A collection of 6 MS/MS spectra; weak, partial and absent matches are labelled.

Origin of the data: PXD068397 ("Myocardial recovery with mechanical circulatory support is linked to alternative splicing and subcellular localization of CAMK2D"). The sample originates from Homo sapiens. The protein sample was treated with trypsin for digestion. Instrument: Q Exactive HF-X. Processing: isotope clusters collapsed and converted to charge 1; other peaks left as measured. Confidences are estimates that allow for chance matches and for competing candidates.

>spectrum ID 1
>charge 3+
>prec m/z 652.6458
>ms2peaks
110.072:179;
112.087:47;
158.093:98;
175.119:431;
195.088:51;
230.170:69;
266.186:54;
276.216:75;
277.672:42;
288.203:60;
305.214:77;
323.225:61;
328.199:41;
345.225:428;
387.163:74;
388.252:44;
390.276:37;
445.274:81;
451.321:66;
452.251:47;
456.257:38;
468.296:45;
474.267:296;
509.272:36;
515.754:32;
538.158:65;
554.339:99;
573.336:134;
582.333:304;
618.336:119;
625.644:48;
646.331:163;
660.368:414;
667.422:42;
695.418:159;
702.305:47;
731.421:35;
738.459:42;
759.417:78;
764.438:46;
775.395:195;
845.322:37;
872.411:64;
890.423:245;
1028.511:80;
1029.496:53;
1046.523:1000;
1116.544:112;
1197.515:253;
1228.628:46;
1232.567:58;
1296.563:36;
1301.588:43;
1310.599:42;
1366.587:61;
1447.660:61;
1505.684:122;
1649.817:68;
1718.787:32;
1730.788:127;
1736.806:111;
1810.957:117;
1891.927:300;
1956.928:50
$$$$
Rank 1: [+304.2071]-M[+15.9949]GHLC[+47.9847]RDDSVEGLR (uncertain, 40%)
What each peak is: imm(H) at 110.07, imm(R-17) at 112.09, y1-17 at 158.09, y1 at 175.12, internal GH at 195.09, y2 at 288.20, cleaved tag at 305.21, y3-17 at 328.20, y3 at 345.23, internal RDD at 387.16, b2-64 at 445.27, b1 at 452.25, y4-18 at 456.26, y4 at 474.27, b2 at 509.27, internal C[+47.9847]RDD at 538.16, y5 at 573.34, b3-64 at 582.33, a3 at 618.34, b3 at 646.33, y6 at 660.37, b4-64 at 695.42, a4 at 731.42, b4 at 759.42, y7 at 775.40, y8-18 at 872.41, y8 at 890.42, y9-18 at 1028.51, y9-17 at 1029.50, y9 at 1046.52, y10 at 1197.52, b8-64 at 1232.57, b8 at 1296.56, y11 at 1310.60, y12 at 1447.66

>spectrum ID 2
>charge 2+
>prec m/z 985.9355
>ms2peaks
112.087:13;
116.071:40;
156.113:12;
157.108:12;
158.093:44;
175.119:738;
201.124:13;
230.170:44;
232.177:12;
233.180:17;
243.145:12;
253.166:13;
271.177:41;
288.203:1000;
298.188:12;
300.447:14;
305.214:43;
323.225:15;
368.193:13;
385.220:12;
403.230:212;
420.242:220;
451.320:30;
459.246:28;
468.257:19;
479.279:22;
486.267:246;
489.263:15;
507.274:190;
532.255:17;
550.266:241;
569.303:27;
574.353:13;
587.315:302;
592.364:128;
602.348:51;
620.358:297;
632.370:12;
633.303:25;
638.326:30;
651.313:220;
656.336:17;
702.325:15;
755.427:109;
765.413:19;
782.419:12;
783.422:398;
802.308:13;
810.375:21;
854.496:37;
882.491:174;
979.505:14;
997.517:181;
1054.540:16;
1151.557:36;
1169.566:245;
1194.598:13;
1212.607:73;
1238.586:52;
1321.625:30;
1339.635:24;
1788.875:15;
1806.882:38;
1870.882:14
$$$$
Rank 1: [+304.2071]-DSLYVDGDC[+47.9847]TM[+15.9949]DIR (uncertain, 40%)
What each peak is: imm(R-17) at 112.09, y1-18 at 157.11, y1-17 at 158.09, y1 at 175.12, internal SL at 201.12, y2-17 at 271.18, y2 at 288.20, cleaved tag at 305.21, y3-18 at 385.22, y3 at 403.23, b1 at 420.24, a2 at 479.28, y4-64 at 486.27, b2-18 at 489.26, b2 at 507.27, y4-18 at 532.26, y4 at 550.27, y5-64 at 587.32, a3 at 592.36, b3-18 at 602.35, b3 at 620.36, y5-18 at 633.30, y5 at 651.31, a4 at 755.43, b4-18 at 765.41, b4 at 783.42, y6 at 802.31, a5 at 854.50, b5 at 882.49, b6-18 at 979.51, b6 at 997.52, b7 at 1054.54, b8-18 at 1151.56, b8 at 1169.57

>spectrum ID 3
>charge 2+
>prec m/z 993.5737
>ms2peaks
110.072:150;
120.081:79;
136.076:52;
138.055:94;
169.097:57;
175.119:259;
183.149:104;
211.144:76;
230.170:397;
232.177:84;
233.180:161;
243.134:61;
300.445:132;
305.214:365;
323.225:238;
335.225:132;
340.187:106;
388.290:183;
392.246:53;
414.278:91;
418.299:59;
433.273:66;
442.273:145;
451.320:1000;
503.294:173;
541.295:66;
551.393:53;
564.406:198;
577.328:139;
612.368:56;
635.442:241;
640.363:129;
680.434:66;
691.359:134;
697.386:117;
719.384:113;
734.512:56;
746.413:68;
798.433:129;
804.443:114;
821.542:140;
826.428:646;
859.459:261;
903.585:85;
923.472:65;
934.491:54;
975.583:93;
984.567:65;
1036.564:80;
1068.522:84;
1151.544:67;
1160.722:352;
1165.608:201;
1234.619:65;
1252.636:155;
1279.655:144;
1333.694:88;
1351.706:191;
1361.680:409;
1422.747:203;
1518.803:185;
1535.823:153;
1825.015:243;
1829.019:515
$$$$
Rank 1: unassigned

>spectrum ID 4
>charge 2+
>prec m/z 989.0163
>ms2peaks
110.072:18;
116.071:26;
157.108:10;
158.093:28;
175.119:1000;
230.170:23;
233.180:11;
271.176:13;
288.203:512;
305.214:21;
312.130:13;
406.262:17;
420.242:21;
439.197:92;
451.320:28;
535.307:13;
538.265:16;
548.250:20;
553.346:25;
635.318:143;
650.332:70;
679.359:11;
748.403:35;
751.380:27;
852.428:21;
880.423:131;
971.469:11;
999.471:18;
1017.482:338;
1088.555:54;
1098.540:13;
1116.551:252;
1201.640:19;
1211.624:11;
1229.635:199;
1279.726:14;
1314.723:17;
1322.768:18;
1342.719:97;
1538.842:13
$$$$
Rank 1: [+304.2071]-TEDTEHVIIPVC[+47.9847]LR (uncertain, 40%)
What each peak is: imm(H) at 110.07, y1-18 at 157.11, y1-17 at 158.09, y1 at 175.12, y2-17 at 271.18, y2 at 288.20, cleaved tag at 305.21, b1 at 406.26, y3 at 439.20, b2 at 535.31, y4 at 538.27, y5 at 635.32, b3 at 650.33, y6 at 748.40, b4 at 751.38, a5 at 852.43, b5 at 880.42, b6-18 at 999.47, b6 at 1017.48, a7 at 1088.56, b7-18 at 1098.54, b7 at 1116.55, a8 at 1201.64, b8-18 at 1211.62, b8 at 1229.64, a9 at 1314.72, b9 at 1342.72, b11 at 1538.84

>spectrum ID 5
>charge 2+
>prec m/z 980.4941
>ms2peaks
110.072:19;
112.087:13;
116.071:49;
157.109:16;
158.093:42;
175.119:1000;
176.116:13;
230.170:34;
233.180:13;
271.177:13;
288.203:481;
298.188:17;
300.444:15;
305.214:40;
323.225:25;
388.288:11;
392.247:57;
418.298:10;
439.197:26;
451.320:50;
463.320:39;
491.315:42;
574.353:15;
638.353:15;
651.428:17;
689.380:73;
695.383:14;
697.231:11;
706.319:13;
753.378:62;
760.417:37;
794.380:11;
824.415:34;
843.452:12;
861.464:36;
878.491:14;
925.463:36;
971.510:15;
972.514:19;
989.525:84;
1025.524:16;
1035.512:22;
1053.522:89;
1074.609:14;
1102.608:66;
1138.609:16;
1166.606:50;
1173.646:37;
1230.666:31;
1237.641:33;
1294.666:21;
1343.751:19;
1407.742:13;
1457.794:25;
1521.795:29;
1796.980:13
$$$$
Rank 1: [+304.2071]-SVM[+15.9949]DATQIAGLNC[+47.9847]LR (uncertain, 40%)
What each peak is: imm(R-17) at 112.09, y1-18 at 157.11, y1-17 at 158.09, y1 at 175.12, y2-17 at 271.18, y2 at 288.20, cleaved tag at 305.21, b1 at 392.25, y3 at 439.20, a2 at 463.32, b2 at 491.32, b3-64 at 574.35, b3 at 638.35, b4-64 at 689.38, y6-17 at 706.32, b4 at 753.38, b5-64 at 760.42, y7 at 794.38, b5 at 824.42, b6-64 at 861.46, b6 at 925.46, b7-64 at 989.53, a7 at 1025.52, b7 at 1053.52, b8-64 at 1102.61, a8 at 1138.61, b8 at 1166.61, b9-64 at 1173.65, b10-64 at 1230.67, b9 at 1237.64, b10 at 1294.67, b11-64 at 1343.75, b11 at 1407.74, b12-64 at 1457.79, b12 at 1521.80

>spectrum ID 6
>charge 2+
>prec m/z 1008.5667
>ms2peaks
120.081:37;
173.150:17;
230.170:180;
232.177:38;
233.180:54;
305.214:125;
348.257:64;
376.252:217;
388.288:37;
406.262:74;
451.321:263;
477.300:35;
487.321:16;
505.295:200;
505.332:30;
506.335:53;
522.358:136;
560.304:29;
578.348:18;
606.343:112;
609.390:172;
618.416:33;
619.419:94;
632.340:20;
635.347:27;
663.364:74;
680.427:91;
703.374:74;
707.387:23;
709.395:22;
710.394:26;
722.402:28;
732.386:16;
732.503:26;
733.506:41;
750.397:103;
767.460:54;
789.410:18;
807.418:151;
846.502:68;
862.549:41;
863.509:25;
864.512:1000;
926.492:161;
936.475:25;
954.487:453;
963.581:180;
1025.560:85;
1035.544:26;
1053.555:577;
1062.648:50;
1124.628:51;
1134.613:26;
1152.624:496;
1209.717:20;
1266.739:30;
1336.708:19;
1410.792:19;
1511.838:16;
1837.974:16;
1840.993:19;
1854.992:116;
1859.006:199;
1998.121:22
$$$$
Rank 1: (+304.21)-AETGSGFVVPSASAK(+304.21) (secure, 99%)
What each peak is: imm(F) at 120.08, cleaved tag at 305.21, a1 at 348.26, b1 at 376.25, y1 at 451.32, a2 at 477.30, b2 at 505.30, y2-17 at 505.33, y2 at 522.36, a3 at 578.35, b3 at 606.34, y3 at 609.39, b4 at 663.36, y4 at 680.43, a5 at 722.40, b5-18 at 732.39, b5 at 750.40, y5 at 767.46, b6-18 at 789.41, b6 at 807.42, y6-18 at 846.50, y6 at 864.51, a7 at 926.49, b7-18 at 936.48, b7 at 954.49, y7 at 963.58, a8 at 1025.56, b8-18 at 1035.54, b8 at 1053.56, y8 at 1062.65, a9 at 1124.63, b9-18 at 1134.61, b9 at 1152.62, y9 at 1209.72, y10 at 1266.74, b11 at 1336.71, y12 at 1410.79, y13 at 1511.84